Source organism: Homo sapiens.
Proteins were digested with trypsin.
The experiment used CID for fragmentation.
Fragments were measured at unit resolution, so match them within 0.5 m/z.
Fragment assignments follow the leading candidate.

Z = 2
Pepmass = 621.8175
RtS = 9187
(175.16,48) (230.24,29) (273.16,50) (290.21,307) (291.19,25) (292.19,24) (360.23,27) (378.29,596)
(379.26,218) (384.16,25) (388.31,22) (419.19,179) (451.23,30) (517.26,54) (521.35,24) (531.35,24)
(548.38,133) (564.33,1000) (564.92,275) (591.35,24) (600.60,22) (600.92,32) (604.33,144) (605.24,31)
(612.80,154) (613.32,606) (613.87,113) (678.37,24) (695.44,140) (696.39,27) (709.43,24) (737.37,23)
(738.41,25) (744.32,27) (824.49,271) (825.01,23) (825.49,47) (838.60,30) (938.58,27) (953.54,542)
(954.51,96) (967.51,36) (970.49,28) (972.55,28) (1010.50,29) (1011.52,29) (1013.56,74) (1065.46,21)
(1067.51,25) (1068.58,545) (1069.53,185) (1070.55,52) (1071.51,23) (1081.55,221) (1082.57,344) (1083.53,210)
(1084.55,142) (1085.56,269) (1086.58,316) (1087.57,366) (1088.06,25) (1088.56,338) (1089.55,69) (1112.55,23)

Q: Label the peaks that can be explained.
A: 175.16 y1, 290.21 y2, 419.19 y3, 564.33 y6++, 548.38 b2, 824.49 b4, 953.54 b5, 1068.58 b6, 273.16 y2-NH3, 531.35 b2-NH3, 695.44 b3 or y5, 612.80 prec-H2O++, 954.51 b5 13C, 1069.53 b6 13C

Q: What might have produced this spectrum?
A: DK[TMTpro]FEEDR 98%

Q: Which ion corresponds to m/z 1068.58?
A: The m/z 1068.58 peak is b6, meaning the first 6 residues (DKFEED), charge 1+.

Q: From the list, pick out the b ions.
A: b2, b4, b5 and b6.